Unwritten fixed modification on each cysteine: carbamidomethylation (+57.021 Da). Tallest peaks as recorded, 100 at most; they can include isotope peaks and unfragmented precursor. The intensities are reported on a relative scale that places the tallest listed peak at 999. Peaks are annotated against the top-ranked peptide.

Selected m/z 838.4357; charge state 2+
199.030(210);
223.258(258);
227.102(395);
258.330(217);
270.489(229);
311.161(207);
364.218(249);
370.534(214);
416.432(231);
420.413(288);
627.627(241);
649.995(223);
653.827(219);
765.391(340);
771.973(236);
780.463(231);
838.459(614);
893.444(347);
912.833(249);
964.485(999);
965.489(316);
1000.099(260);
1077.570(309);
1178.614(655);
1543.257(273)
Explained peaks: y(8) (964.485); y(10) (1178.614); y(7) (893.444); y(6) (765.391); y(8) M+1 (965.489); y(9) (1077.570)
Interpretation: IASPETIAQFEQSVR, 90%
Calculated monoisotopic mass: 1674.8577 Da
Mass error: -0.5 ppm
Share of listed intensity explained: 37%
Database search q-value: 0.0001
Species: Chaetomium thermophilum
Measured neutral mass: 1674.857 Da
Stretches of unproven order: I1-E5, F10-R15

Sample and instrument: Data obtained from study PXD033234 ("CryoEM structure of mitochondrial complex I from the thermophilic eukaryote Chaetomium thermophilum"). Derived from Thermochaetoides thermophila. Recorded for this sample: material: purified mitochondrial complex I. Protease for the digest: trypsin. Spectra were recorded on Orbitrap Fusion Lumos using HCD fragmentation.